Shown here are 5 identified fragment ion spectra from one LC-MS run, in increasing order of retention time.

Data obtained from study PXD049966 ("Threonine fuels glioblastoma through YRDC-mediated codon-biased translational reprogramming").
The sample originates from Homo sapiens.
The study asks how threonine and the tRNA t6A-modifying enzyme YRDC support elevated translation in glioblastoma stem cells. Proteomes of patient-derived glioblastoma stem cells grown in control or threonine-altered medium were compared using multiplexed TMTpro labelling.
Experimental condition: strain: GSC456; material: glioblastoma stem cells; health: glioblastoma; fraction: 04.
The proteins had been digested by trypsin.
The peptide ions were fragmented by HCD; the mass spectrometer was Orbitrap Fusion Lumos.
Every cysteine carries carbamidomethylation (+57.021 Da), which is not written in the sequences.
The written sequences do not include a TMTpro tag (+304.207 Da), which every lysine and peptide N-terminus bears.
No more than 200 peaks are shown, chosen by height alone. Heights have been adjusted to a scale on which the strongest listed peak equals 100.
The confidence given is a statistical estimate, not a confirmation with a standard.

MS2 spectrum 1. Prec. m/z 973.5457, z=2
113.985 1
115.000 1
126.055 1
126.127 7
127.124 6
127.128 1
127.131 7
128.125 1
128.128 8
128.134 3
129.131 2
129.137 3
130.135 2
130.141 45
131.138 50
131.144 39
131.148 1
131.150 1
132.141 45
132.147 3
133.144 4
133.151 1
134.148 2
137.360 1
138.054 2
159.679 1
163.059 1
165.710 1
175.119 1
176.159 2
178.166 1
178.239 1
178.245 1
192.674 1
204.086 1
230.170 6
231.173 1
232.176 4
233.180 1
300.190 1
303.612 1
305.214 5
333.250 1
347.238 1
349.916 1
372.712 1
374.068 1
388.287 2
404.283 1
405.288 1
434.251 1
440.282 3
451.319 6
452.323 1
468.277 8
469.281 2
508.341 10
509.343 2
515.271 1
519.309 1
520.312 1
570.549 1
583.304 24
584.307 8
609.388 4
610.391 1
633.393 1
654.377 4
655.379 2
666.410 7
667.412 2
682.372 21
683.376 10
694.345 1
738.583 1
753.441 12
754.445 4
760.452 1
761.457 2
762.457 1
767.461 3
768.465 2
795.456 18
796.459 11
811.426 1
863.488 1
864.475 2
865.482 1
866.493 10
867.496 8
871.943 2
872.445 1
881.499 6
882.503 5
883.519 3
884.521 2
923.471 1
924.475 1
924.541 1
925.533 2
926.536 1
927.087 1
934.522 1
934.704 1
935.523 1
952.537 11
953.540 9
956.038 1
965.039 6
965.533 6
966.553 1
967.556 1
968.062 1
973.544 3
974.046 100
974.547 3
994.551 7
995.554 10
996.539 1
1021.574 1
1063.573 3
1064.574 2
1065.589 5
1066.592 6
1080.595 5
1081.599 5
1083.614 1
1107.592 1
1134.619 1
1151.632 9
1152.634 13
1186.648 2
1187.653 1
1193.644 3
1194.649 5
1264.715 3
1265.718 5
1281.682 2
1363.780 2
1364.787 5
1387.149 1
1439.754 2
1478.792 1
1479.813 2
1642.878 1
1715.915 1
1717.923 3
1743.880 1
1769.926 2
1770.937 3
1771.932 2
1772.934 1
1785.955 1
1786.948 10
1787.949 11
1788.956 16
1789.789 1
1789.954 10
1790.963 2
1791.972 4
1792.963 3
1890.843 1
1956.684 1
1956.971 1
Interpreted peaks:
mz,ion
451.319,y1 +K
508.341,y2 +G
609.388,y3 +T
666.410,y4 +G
753.441,y5 +S
881.499,y6 +Q
952.537,y7 +A
1080.595,y8 +Q
1151.632,y9 +A
1264.715,y10 +I
1363.780,y11 +V
468.277,b1 +Y
583.304,b2 +D
682.372,b3 +V
795.456,b4 +I
866.493,b5 +A
994.551,b6 +Q
1065.589,b7 +A
1193.644,b8 +Q
863.488,y6-18
864.475,y6-17
934.522,y7-18
1063.573,y8-17
440.282,a1
654.377,a3
767.461,a4
966.553,a6
965.039,precursor-17^2
973.544,precursor^2
305.214,whole tag
126.127,reporter
127.124,reporter
127.128,reporter
127.131,reporter
128.125,reporter
128.128,reporter
128.134,reporter
129.131,reporter
129.137,reporter
130.135,reporter
130.141,reporter
131.138,reporter
131.144,reporter
131.148,reporter
131.150,reporter
132.141,reporter
132.147,reporter
133.144,reporter
133.151,reporter
134.148,reporter
452.323,y1 M+1
469.281,b1 M+1
509.343,y2 M+1
584.307,b2 M+1
610.391,y3 M+1
655.379,a3 M+1
667.412,y4 M+1
683.376,b3 M+1
754.445,y5 M+1
768.465,a4 M+1
796.459,b4 M+1
865.482,y6-17 M+1
867.496,b5 M+1
882.503,y6 M+1
935.523,y7-18 M+1
953.540,y7 M+1
965.533,precursor-17^2 M+1
967.556,a6 M+1
1064.574,y8-17 M+1
1066.592,b7 M+1
1081.599,y8 M+1
1152.634,y9 M+1
1265.718,y10 M+1
Hits:
* YDVIAQAQSGTGK (confidence 99%)
Monoisotopic mass: 1945.0766 Da
Precursor mass error: +0.1 ppm
Observed mass: 1945.077 Da
Order not fixed by the main ion series: none

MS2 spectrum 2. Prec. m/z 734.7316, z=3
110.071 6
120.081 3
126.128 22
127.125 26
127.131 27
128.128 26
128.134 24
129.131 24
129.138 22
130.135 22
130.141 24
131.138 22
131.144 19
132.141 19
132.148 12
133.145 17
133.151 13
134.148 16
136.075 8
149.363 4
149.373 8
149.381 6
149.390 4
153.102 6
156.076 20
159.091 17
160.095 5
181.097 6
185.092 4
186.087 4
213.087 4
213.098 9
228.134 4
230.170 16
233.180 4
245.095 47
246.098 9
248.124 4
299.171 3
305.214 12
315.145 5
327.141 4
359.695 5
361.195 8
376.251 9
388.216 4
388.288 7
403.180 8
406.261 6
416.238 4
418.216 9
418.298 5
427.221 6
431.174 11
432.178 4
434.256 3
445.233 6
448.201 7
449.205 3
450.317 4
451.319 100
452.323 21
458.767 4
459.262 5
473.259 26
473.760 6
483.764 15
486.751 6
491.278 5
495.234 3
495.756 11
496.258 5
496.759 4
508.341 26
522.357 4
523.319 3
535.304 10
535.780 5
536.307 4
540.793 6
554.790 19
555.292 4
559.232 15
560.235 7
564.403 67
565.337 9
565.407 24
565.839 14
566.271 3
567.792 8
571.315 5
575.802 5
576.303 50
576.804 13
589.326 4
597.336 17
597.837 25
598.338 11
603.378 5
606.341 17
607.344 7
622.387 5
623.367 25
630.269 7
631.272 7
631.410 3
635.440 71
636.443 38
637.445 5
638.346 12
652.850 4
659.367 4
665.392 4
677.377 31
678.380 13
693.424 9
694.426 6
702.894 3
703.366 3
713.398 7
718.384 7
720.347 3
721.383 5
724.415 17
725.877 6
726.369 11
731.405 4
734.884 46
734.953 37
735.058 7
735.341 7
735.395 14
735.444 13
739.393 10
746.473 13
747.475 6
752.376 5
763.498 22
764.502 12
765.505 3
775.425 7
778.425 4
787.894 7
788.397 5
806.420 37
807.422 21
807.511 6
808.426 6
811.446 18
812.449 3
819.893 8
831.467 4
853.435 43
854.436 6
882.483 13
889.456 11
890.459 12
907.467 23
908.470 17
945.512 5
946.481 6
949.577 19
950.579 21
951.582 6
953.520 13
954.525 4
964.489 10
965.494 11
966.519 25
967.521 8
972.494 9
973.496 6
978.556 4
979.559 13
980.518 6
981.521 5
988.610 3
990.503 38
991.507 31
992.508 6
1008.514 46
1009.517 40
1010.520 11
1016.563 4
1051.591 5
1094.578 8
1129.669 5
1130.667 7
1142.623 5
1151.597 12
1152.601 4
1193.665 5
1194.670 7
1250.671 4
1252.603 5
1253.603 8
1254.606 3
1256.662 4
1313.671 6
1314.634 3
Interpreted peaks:
mz,ion
451.319,y1 +K
564.403,y2 +L
635.440,y3 +A
763.498,y4 +Q
949.577,y5 +W
1193.665,y7 +PM(ox)
597.336,y7^2
406.261,b1 +T
535.304,b2 +E
606.341,b3 +A
677.377,b4 +A
806.420,b5 +E
907.467,b6 +T
1008.514,b7 +T
1252.603,b9 +PM(ox)
746.473,y4-17
1129.669,y7-64
565.337,y7-64^2
659.367,b4-18
889.456,b6-18
990.503,b7-18
778.425,a5
980.518,a7
403.180,internal AETT
431.174,internal PM(ox)W
559.232,internal PM(ox)WQ
630.269,internal PM(ox)WQA
159.091,imm. W
305.214,whole tag
126.128,reporter
127.125,reporter
127.131,reporter
128.128,reporter
128.134,reporter
129.131,reporter
129.138,reporter
130.135,reporter
130.141,reporter
131.138,reporter
131.144,reporter
132.141,reporter
132.148,reporter
133.145,reporter
133.151,reporter
134.148,reporter
160.095,imm. W M+1
432.178,internal PM(ox)W M+1
452.323,y1 M+1
536.307,b2 M+1
560.235,internal PM(ox)WQ M+1
565.407,y2 M+1
565.839,y7-64^2 M+1
597.837,y7^2 M+1
598.338,y7^2 M+2
607.344,b3 M+1
631.272,internal PM(ox)WQA M+1
636.443,y3 M+1
637.445,y3 M+2
678.380,b4 M+1
747.475,y4-17 M+1
764.502,y4 M+1
765.505,y4 M+2
807.422,b5 M+1
808.426,b5 M+2
890.459,b6-18 M+1
908.470,b6 M+1
950.579,y5 M+1
951.582,y5 M+2
981.521,a7 M+1
991.507,b7-18 M+1
992.508,b7-18 M+2
1009.517,b7 M+1
1010.520,b7 M+2
1130.667,y7-64 M+1
1194.670,y7 M+1
1253.603,b9 M+1
1254.606,b9 M+2
Hits:
* TEAAETTPM(ox)WQALK picked at isotope +1 (confidence 95%)
Monoisotopic mass: 2200.1695 Da
Observed mass: 2201.173 Da (M+1 peak)
Order not fixed by the main ion series: P8-M9

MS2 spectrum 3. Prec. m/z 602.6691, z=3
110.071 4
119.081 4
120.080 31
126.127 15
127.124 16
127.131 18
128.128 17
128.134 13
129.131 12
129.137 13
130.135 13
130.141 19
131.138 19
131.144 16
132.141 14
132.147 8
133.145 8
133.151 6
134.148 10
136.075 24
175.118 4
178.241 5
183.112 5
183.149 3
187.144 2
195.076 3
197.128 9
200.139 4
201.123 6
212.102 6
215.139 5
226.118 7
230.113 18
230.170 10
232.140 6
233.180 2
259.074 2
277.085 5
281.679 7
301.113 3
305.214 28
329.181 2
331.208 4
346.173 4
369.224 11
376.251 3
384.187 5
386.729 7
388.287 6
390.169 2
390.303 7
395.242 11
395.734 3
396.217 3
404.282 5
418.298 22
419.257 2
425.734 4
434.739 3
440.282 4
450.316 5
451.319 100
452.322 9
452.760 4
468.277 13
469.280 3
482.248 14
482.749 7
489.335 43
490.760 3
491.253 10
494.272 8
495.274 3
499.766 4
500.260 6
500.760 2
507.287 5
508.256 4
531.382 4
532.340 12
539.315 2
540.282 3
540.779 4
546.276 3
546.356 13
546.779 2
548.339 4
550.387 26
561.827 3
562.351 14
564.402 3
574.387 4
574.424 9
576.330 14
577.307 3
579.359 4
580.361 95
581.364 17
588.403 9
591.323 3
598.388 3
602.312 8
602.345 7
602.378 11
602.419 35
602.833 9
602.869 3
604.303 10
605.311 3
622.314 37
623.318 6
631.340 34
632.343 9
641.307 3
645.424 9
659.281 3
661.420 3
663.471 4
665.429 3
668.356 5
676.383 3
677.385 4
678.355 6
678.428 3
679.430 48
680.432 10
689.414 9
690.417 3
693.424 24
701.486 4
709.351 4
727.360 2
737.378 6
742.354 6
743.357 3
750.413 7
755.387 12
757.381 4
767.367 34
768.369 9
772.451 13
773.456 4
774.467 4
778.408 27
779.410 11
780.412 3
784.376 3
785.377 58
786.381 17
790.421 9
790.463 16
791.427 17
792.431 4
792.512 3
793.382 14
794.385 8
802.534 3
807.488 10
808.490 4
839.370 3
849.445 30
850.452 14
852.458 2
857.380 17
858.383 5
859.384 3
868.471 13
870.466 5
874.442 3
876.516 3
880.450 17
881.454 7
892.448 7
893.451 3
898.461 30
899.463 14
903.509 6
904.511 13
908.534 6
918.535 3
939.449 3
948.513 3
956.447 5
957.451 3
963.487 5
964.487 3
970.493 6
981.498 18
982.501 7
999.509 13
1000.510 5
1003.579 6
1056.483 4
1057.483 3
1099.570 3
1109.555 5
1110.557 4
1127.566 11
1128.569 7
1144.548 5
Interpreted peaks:
mz,ion
451.319,y1 +K
580.361,y2 +E
679.430,y3 +V
807.488,y4 +Q
908.534,y5 +T
507.287,b1 +W(ox)
622.314,b2 +D
785.377,b3 +Y
898.461,b4 +L
999.509,b5 +T
1127.566,b6 +Q
562.351,y2-18
281.679,y2-18^2
661.420,y3-18
790.463,y4-17
395.242,y4-18^2
395.734,y4-17^2
604.303,b2-18
767.367,b3-18
880.450,b4-18
981.498,b5-18
1109.555,b6-18
757.381,a3
870.466,a4
1099.570,a6
187.144,internal LT-28
197.128,internal LT-18
212.102,internal TQ-18
215.139,internal LT
230.113,internal TQ
329.181,internal TQV
136.075,imm. Y
305.214,whole tag
126.127,reporter
127.124,reporter
127.131,reporter
128.128,reporter
128.134,reporter
129.131,reporter
129.137,reporter
130.135,reporter
130.141,reporter
131.138,reporter
131.144,reporter
132.141,reporter
132.147,reporter
133.145,reporter
133.151,reporter
134.148,reporter
452.322,y1 M+1
581.364,y2 M+1
605.311,b2-18 M+1
623.318,b2 M+1
680.432,y3 M+1
768.369,b3-18 M+1
786.381,b3 M+1
808.490,y4 M+1
881.454,b4-18 M+1
899.463,b4 M+1
982.501,b5-18 M+1
1000.510,b5 M+1
1110.557,b6-18 M+1
1128.569,b6 M+1
Hits:
* W(ox)DYLTQVEK (confidence 90%)
Monoisotopic mass: 1804.9856 Da
Precursor mass error: -0.1 ppm
Observed mass: 1804.985 Da
Order not fixed by the main ion series: none

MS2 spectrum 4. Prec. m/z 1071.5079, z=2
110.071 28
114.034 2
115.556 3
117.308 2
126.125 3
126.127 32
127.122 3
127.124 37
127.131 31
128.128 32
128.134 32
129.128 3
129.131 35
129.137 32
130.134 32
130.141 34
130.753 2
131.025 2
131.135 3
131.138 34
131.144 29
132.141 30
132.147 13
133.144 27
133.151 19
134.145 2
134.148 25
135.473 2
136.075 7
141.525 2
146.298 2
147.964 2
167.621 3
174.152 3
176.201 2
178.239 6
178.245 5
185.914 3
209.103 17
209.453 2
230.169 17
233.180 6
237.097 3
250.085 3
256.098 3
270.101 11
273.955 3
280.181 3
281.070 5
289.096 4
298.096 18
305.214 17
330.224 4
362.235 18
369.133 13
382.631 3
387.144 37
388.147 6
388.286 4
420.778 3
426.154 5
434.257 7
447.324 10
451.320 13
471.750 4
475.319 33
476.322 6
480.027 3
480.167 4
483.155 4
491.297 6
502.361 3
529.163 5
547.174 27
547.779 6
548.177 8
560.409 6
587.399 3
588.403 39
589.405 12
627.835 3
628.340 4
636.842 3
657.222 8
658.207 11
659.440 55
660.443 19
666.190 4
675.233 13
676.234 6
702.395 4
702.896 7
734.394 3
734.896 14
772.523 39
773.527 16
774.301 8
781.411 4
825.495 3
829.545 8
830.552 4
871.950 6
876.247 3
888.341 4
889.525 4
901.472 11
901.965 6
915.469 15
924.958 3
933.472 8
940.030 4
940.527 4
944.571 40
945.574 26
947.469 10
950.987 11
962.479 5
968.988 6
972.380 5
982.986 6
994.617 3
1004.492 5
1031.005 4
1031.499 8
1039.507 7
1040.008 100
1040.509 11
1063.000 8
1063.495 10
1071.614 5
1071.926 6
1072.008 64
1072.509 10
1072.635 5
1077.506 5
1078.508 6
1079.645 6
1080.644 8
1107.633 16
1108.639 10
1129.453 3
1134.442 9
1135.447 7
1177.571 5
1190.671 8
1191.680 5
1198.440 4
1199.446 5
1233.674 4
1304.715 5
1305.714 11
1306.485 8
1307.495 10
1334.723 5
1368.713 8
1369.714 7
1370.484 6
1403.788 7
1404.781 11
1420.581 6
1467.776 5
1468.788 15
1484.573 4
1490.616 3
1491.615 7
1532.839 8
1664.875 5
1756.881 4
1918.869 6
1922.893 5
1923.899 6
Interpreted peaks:
mz,ion
250.085,y2 +AC
387.144,y3 +H
547.174,y4 +C
675.233,y5 +Q
774.301,y6 +V
888.341,y7 +N
1198.440,y9 +YM(ox)
1370.484,y11 +GD
362.235,b1 +G
475.319,b2 +L
588.403,b3 +L
659.440,b4 +A
772.523,b5 +L
829.545,b6 +G
944.571,b7 +D
1107.633,b8 +Y
1368.713,b10 +M(ox)N
1467.776,b11 +V
369.133,y3-18
529.163,y4-18
658.207,y5-17
1134.442,y9-64
1306.485,y11-64
1490.616,y13-64
1190.671,b9-64
1304.715,b10-64
1403.788,b11-64
447.324,a2
560.409,a3
1079.645,a8
1039.507,precursor-64^2
1063.000,precursor-17^2
209.103,internal HA
270.101,internal CH-28
289.096,internal QC
298.096,internal CH
426.154,internal QCH
483.155,internal GDYM(ox)
110.071,imm. H
136.075,imm. Y
305.214,whole tag
126.125,reporter
126.127,reporter
127.122,reporter
127.124,reporter
127.131,reporter
128.128,reporter
128.134,reporter
129.128,reporter
129.131,reporter
129.137,reporter
130.134,reporter
130.141,reporter
131.135,reporter
131.138,reporter
131.144,reporter
132.141,reporter
132.147,reporter
133.144,reporter
133.151,reporter
134.145,reporter
134.148,reporter
388.147,y3 M+1
476.322,b2 M+1
548.177,y4 M+1
589.405,b3 M+1
660.443,b4 M+1
676.234,y5 M+1
773.527,b5 M+1
830.552,b6 M+1
945.574,b7 M+1
1063.495,precursor-17^2 M+1
1080.644,a8 M+1
1108.639,b8 M+1
1135.447,y9-64 M+1
1191.680,b9-64 M+1
1199.446,y9 M+1
1307.495,y11-64 M+1
1369.714,b10 M+1
1404.781,b11-64 M+1
Hits:
* GLLALGDYM(ox)NVQCHAC (confidence 99%)
Monoisotopic mass: 2141.0029 Da
Precursor mass error: -0.8 ppm
Observed mass: 2141.001 Da
Order not fixed by the main ion series: A15-C16

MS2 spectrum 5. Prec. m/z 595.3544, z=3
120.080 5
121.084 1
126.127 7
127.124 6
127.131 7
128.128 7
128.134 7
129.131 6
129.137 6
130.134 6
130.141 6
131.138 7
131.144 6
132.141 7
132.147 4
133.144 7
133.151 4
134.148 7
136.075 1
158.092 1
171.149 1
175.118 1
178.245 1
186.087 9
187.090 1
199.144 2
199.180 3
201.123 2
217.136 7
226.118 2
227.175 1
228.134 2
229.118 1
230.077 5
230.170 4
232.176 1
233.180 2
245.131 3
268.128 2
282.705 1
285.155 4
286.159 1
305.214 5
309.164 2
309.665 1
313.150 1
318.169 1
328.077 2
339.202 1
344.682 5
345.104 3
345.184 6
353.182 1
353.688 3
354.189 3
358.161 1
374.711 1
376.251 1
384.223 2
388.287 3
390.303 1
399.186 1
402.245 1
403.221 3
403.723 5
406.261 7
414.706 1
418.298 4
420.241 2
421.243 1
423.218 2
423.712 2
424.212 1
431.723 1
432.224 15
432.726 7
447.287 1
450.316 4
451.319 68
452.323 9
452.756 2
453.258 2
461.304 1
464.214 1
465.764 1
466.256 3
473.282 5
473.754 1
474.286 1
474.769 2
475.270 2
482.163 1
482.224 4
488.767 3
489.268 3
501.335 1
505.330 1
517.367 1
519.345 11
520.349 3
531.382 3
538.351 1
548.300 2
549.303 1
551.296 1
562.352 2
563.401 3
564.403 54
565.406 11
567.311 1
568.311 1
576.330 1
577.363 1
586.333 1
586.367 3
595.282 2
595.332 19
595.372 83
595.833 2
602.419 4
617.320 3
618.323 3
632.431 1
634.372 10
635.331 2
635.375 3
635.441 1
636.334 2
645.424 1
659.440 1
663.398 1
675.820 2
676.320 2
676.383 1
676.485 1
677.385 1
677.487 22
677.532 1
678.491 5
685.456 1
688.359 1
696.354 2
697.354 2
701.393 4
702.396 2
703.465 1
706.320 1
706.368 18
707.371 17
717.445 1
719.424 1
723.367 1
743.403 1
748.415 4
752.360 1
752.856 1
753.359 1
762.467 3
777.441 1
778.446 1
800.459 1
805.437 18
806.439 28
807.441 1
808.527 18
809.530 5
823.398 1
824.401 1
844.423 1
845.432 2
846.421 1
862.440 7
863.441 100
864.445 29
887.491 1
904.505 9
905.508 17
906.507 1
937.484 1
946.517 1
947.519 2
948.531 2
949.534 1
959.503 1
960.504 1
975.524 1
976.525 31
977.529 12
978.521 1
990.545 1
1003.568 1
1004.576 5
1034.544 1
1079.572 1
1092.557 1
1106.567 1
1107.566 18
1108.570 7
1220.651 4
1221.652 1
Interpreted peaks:
mz,ion
451.319,y1 +K
564.403,y2 +I
282.705,y2^2
677.487,y3 +L
808.527,y4 +M
406.261,b1 +T
519.345,b2 +L
634.372,b3 +N(deam)
748.415,b4 +N
863.441,b5 +D
976.525,b6 +I
1107.566,b7 +M
1220.651,b8 +L
501.335,b2-18
845.432,b5-18
846.421,b5-17
959.503,b6-17
948.531,a6
1079.572,a7
199.180,internal LI-28
201.123,internal LN(deam)-28
217.136,internal IM-28
227.175,internal LI
229.118,internal LN(deam)
230.077,internal N(deam)N
245.131,internal IM
345.104,internal N(deam)ND
305.214,whole tag
126.127,reporter
127.124,reporter
127.131,reporter
128.128,reporter
128.134,reporter
129.131,reporter
129.137,reporter
130.134,reporter
130.141,reporter
131.138,reporter
131.144,reporter
132.141,reporter
132.147,reporter
133.144,reporter
133.151,reporter
134.148,reporter
452.323,y1 M+1
520.349,b2 M+1
565.406,y2 M+1
635.375,b3 M+1
678.491,y3 M+1
809.530,y4 M+1
864.445,b5 M+1
949.534,a6 M+1
960.504,b6-17 M+1
977.529,b6 M+1
1108.570,b7 M+1
1221.652,b8 M+1
Hits:
* TLN(deam)NDIMLIK (confidence 95%)
Monoisotopic mass: 1783.0411 Da
Precursor mass error: +0.2 ppm
Observed mass: 1783.041 Da
Order not fixed by the main ion series: none